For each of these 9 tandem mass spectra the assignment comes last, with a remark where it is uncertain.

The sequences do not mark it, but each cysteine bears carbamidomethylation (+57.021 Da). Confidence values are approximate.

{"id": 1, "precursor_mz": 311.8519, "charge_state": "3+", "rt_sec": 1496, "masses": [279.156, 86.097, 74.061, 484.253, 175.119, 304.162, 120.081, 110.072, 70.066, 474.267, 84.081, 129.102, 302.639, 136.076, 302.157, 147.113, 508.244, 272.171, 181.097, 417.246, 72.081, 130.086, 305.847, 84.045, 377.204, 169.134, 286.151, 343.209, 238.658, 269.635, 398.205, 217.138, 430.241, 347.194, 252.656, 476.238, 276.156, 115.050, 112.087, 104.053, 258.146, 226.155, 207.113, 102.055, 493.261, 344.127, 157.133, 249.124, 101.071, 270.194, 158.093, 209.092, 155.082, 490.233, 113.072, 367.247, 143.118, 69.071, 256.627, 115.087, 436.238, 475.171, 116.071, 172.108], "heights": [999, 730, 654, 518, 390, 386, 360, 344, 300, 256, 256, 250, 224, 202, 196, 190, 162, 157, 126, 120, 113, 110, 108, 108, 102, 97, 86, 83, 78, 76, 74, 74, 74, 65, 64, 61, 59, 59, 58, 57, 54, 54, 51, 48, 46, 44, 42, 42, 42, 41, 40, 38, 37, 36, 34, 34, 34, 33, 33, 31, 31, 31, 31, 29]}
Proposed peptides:
#1 RIPHSPAR (probable)
Intensity explained: 25%
Backbone bonds with an ion: 5 of 7
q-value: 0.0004
Taxon: Homo sapiens
Observed mass: 932.534 Da
Assigned peaks:
86.097  L/I immonium
175.119  y1
110.072  H immonium
70.066  P immonium
305.847  parent-18^3+
343.209  y3
430.241  y4
252.656  b4^2+
112.087  R-17 immonium
207.113  y4-17^2+
270.194  b2
158.093  y1-17
367.247  b3
172.108  y3^2+

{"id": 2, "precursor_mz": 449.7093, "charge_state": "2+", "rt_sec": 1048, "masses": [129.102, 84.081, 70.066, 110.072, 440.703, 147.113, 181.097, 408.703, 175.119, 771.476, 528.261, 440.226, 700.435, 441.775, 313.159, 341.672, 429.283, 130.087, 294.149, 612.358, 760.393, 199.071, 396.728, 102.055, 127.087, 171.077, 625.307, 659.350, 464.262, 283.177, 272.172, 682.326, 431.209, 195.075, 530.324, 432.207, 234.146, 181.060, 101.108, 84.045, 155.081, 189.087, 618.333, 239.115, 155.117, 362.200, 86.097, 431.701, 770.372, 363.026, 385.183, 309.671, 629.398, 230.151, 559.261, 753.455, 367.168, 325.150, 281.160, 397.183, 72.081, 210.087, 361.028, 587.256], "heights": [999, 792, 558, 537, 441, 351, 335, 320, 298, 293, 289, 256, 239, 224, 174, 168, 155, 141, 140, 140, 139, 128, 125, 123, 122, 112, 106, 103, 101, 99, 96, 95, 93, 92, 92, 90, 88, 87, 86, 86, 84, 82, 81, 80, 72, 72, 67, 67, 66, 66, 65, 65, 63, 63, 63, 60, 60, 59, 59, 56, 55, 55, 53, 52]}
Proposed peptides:
#1 ESGPPHM(+15.99)K (confident)
Intensity explained: 56%
Backbone bonds with an ion: 7 of 7
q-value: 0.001
Observed mass: 897.404 Da
Assigned peaks:
129.102  y1-18
84.081  K-17 immonium
70.066  P immonium
110.072  H immonium
440.703  parent-18^2+
147.113  y1
528.261  y4
313.159  y5^2+
341.672  y6^2+
130.087  y1-17
294.149  y2
199.071  b2-18
102.055  a1
625.307  y5
464.262  y4-64
682.326  y6
431.209  y3
101.108  K immonium
84.045  E-18 immonium
189.087  a2
618.333  y6-64
385.183  y7^2+
309.671  y6-64^2+
230.151  y2-64
281.160  y5-64^2+
587.256  b6-18

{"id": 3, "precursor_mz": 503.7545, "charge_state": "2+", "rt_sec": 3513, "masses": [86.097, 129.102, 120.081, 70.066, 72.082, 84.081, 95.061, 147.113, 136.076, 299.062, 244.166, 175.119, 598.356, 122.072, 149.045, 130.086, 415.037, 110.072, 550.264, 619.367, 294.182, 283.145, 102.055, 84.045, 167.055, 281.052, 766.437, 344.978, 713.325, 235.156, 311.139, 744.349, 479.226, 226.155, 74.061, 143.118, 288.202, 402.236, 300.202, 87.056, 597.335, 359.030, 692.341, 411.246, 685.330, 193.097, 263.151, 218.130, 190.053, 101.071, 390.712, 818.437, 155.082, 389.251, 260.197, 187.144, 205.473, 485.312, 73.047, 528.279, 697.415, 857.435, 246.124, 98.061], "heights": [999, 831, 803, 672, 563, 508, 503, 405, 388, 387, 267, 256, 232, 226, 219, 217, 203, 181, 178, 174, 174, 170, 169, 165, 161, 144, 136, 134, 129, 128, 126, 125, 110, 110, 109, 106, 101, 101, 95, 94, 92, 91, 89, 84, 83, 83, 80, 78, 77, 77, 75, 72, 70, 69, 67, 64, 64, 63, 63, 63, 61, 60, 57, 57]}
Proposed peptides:
#1 SIPDHYFK (probable)
Intensity explained: 44%
Backbone bonds with an ion: 3 of 7
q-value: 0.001
Taxon: Homo sapiens
Observed mass: 1005.494 Da
Assigned peaks:
86.097  L/I immonium
129.102  y1-18
120.081  F immonium
70.066  P immonium
84.081  K-17 immonium
147.113  y1
136.076  Y immonium
130.086  y1-17
110.072  H immonium
550.264  b5
294.182  y2
713.325  b6
685.330  a6

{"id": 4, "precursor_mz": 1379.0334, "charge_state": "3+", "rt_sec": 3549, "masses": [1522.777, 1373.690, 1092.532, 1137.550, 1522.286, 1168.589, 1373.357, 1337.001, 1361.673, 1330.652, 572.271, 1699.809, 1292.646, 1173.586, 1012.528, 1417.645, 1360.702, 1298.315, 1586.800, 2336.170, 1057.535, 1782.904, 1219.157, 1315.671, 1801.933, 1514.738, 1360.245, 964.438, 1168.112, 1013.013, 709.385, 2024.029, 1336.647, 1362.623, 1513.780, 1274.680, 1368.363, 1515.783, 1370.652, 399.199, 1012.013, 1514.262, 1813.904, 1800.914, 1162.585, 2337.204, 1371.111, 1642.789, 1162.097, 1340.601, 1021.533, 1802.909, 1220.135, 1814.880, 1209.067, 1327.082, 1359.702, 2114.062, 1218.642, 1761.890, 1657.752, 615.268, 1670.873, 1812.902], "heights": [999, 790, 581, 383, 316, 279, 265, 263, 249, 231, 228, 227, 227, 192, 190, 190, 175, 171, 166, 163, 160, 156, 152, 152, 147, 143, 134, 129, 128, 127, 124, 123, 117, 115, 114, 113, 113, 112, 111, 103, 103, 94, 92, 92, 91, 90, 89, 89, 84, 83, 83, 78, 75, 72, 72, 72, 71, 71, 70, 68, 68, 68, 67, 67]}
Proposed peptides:
#1 KDVNDTGSFKPPEVASKPSGAPIIGPKPTSQNQFSEHDK (probable)
Intensity explained: 54%
Backbone bonds with an ion: 14 of 38
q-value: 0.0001
Taxon: Homo sapiens
Observed mass: 4134.078 Da
Assigned peaks:
1522.777  y29^2+ iso1
1373.690  parent-17^3+ iso1
1092.532  b10
1522.286  y29^2+
1373.357  parent-17^3+
572.271  b5
1699.809  y15
1012.528  b20-18^2+
1417.645  y12
1360.702  y26^2+
1782.904  b17-18
1801.933  b17 iso1
1514.738  b14
964.438  b9
1013.013  b20-17^2+
2024.029  b20-18
1513.780  y29-17^2+
399.199  y3
1012.013  y18^2+
1813.904  y16 iso1
1800.914  b17
1642.789  y14
1162.097  b23^2+
1021.533  b20^2+
1359.702  b27^2+
1218.642  b24^2+
615.268  y5
1812.902  y16

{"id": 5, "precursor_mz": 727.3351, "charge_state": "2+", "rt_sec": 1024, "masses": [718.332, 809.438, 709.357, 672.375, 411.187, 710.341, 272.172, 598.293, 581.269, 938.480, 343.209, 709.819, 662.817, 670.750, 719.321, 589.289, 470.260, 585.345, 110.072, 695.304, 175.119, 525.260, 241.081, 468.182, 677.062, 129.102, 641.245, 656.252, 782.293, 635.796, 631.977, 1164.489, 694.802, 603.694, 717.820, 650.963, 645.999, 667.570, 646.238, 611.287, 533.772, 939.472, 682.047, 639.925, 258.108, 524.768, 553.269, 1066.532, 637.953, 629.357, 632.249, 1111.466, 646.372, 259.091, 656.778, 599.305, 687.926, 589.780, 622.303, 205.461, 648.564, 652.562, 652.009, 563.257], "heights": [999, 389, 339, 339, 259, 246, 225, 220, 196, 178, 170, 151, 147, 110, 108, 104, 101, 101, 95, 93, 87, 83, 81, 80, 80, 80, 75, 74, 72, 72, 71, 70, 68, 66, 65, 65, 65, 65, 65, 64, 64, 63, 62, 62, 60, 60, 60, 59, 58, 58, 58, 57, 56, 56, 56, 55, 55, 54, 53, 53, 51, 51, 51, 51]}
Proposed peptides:
#1 EEEQEHSNKAPR (confident)
Intensity explained: 52%
Backbone bonds with an ion: 10 of 11
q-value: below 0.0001
Taxon: Homo sapiens
Observed mass: 1452.656 Da
Assigned peaks:
718.332  parent-18^2+
809.438  y7
672.375  y6
272.172  y2
598.293  y10^2+
938.480  y8
343.209  y3
662.817  y11^2+
589.289  y10-18^2+
585.345  y5
110.072  H immonium
175.119  y1
525.260  y9-17^2+
241.081  b2-18
468.182  internal EHSN
782.293  b6
1164.489  b10-18
533.772  y9^2+
258.108  internal EQ
524.768  y9-18^2+
1066.532  y9
1111.466  b9
259.091  b2
589.780  y10-17^2+

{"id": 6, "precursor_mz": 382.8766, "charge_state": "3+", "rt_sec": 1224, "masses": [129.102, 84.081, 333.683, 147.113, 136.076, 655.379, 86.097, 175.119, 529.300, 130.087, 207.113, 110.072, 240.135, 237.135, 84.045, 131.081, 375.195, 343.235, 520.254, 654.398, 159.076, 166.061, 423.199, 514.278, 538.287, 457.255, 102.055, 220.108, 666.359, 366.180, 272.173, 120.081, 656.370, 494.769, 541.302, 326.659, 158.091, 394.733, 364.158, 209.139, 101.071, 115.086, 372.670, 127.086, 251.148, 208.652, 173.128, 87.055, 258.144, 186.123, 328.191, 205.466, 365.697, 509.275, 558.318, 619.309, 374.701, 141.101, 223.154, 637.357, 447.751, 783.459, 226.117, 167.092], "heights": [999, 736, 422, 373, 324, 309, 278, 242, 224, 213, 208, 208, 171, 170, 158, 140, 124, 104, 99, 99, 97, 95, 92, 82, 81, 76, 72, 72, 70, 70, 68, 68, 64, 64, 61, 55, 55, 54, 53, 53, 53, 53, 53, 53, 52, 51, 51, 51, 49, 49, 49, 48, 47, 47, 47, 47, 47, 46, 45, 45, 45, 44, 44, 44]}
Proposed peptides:
#1 SAAEKEDIKR (possible)
#2 TGATTGELLQR (unlikely)
Observed mass: 1145.608 Da
Assigned peaks for the first candidate:
84.081  K-17 immonium
86.097  L/I immonium
175.119  y1
84.045  E-18 immonium
131.081  a2
159.076  b2
102.055  E immonium
494.769  y8^2+
158.091  y1-17
394.733  y6^2+
208.652  y3^2+

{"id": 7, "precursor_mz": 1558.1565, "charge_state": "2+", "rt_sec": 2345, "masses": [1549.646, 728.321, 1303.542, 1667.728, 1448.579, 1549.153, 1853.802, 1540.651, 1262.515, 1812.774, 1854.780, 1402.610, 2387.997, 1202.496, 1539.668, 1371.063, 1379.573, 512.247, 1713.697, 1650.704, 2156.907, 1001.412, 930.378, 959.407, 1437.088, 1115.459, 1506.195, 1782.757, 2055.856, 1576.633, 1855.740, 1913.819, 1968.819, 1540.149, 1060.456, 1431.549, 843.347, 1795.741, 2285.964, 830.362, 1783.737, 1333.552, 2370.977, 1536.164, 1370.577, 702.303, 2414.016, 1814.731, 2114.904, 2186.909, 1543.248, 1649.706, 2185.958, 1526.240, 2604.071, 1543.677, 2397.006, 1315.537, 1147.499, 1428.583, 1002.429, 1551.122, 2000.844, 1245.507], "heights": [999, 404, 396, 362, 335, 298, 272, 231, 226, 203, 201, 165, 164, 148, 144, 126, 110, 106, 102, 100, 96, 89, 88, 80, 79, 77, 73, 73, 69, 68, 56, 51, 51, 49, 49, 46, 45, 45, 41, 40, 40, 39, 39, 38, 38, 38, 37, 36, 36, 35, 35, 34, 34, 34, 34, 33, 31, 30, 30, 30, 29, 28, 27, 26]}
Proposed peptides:
#1 NKDQSEQETSDADQHVTSNASDSESSYR (confident)
Intensity explained: 86%
Backbone bonds with an ion: 21 of 27
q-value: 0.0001
Taxon: Homo sapiens
Observed mass: 3114.298 Da
Assigned peaks:
1549.646  parent-17^2+
728.321  y6
1303.542  y12
1667.728  y15
1448.579  b13
1549.153  parent-18^2+
1853.802  y17
1262.515  b11
1812.774  b16
1402.610  y13
2387.997  b22
1202.496  y11
1539.668  y14
1371.063  y25-17^2+
1379.573  y25^2+
512.247  y4
1713.697  b15
1650.704  y15-17
2156.907  y20
1001.412  y9
930.378  y8
959.407  b8
1437.088  y26^2+
1115.459  y10
1782.757  y16
2055.856  y19
1576.633  b14
1913.819  b17
1968.819  y18
1060.456  b9
1431.549  b13-17
843.347  y7
1795.741  b16-17
2285.964  y21
830.362  b7
1333.552  b12
2370.977  b22-17
1370.577  y25-18^2+
702.303  b6
2414.016  y22
2114.904  b19
1649.706  y15-18
2604.071  b24
2397.006  y22-17
1315.537  y24^2+
1147.499  b10
1428.583  y26-17^2+
2000.844  b18

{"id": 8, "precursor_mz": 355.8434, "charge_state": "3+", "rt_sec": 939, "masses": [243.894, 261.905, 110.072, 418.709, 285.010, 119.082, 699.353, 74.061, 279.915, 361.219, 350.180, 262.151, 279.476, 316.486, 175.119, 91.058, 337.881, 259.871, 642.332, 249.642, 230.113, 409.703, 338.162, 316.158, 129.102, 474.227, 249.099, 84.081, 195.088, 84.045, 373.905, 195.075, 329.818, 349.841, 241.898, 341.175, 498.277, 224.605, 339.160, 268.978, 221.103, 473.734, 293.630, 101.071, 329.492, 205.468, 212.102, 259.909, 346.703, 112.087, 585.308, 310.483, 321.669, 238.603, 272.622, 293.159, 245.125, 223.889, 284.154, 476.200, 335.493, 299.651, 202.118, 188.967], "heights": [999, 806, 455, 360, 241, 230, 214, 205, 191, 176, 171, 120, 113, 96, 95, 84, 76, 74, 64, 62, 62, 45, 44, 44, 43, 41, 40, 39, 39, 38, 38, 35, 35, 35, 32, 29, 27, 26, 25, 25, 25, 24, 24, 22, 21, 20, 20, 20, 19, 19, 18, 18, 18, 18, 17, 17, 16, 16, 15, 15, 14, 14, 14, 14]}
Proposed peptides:
#1 TQHGGSHVSR (confident)
Intensity explained: 42%
Backbone bonds with an ion: 8 of 9
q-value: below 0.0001
Taxon: Homo sapiens
Observed mass: 1064.508 Da
Assigned peaks:
110.072  H immonium
418.709  y8^2+
699.353  y7
74.061  a1
361.219  y3
350.180  y7^2+
262.151  y2
279.476  y8^3+
175.119  y1
642.332  y6
249.642  y4^2+
230.113  b2
409.703  y8-18^2+
474.227  y9-17^2+
84.045  Q-17 immonium
349.841  parent-18^3+
341.175  y7-18^2+
498.277  y4
473.734  y9-18^2+
101.071  Q immonium
212.102  b2-18
112.087  R-17 immonium
585.308  y5
321.669  y6^2+
293.159  y5^2+
245.125  y2-17
284.154  y5-18^2+
202.118  a2

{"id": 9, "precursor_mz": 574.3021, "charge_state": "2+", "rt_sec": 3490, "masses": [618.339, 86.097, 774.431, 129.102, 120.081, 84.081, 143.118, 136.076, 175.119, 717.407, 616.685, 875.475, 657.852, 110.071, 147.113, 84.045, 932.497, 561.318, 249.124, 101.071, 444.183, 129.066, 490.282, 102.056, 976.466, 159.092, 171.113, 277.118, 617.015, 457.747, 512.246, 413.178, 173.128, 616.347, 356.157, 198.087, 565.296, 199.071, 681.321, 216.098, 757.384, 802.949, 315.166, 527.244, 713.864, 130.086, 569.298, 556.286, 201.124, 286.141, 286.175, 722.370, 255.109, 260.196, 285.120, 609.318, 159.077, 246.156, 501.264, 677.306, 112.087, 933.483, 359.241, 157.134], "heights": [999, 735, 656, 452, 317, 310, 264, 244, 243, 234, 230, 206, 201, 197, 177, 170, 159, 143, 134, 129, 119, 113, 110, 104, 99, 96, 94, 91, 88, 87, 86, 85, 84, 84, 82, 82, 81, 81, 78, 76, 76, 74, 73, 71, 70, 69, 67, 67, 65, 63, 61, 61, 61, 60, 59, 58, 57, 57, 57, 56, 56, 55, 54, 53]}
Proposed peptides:
#1 AGSGTGVGAMLAR (confident)
Intensity explained: 50%
Backbone bonds with an ion: 11 of 12
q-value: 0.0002
Taxon: Homo sapiens
Observed mass: 1146.590 Da
Assigned peaks:
618.339  y6
86.097  L/I immonium
774.431  y8
175.119  y1
717.407  y7
875.475  y9
932.497  y10
561.318  y5
101.071  a2
129.066  b2
490.282  y4
457.747  y10-18^2+
512.246  b7-18
413.178  b6-18
356.157  b5-18
198.087  b3-18
565.296  parent-18^2+
216.098  b3
315.166  internal GTGV
255.109  b4-18
159.077  internal GT
246.156  y2
501.264  y11-18^2+
112.087  R-17 immonium
359.241  y3

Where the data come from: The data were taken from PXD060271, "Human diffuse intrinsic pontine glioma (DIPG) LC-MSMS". Sample source (organism): Homo sapiens. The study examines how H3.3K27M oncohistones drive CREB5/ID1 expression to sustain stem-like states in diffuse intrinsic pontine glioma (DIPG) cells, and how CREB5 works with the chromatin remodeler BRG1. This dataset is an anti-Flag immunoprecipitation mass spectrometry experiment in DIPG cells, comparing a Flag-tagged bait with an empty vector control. Conditions of this sample: material: cells; extract: anti-Flag immunoprecipitation. Proteins were cut into peptides with trypsin. For these measurements the instrument was Q Exactive HF and fragmentation was done by HCD.